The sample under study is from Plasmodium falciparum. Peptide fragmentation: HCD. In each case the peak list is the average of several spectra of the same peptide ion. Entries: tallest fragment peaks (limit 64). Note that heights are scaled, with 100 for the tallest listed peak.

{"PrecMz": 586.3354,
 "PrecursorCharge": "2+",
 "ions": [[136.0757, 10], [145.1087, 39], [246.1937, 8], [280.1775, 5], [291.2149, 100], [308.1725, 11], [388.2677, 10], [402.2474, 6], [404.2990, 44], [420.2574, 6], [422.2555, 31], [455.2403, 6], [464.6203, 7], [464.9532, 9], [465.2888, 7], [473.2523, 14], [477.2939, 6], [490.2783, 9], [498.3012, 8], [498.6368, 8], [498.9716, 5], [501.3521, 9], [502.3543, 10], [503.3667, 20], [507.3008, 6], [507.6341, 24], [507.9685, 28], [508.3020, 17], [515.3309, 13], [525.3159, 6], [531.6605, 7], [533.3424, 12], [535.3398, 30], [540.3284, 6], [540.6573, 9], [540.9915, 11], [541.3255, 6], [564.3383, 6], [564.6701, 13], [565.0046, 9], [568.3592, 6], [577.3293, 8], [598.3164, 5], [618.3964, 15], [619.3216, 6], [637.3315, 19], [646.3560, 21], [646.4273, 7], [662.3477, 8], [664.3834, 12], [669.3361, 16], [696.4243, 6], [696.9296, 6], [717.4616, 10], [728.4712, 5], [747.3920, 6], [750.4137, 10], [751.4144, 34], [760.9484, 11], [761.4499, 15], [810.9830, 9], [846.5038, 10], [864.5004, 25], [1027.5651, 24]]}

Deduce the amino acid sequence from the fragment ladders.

In neutral form, the 2+ precursor at m/z 586.3354 has a mass of 1170.656 Da.

y-ion ladder, read starting at the C-terminus, from H2O plus a proton (19.018):
y1 291.2149: +272.1971 = K(+144.10)
y2 422.2555: +131.0406 = M
y3 535.3398: +113.0843 = L/I
y4 664.3834: +129.0436 = E
y5 751.4144: +87.0310 = S
y6 864.5004: +113.0860 = L/I
Mass difference, last y ion to MH+: 307.16 = Y with the terminal +144.10

b series | from N-terminus | start H+ (1.007):
b1 308.1725: +307.1652 = Y with the terminal +144.10
b(n) 637.3315: +329.1590 = an unread stretch
b(n) 750.4137: +113.0822 = L/I
Final b -> MH+ less water: 403.24 = a gap (could be K(+144.10) + M, in either order)

The matched sequence, [iTRAQ4plex]-YLSELMK[iTRAQ4plex], has a theoretical mass of 1170.656 Da. The ladders do not distinguish L from I.

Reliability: 99%
Fragment ions:
136.0757,immonium Y
145.1087,whole tag
280.1775,a_1
291.2149,y_1
308.1725,b_1
422.2555,y_2
490.2783,b_3-H2O
535.3398,y_3
577.3293,prec-H2O^2+
619.3216,b_4-H2O
637.3315,b_4
664.3834,y_4
750.4137,b_5
751.4144,y_5
864.5004,y_6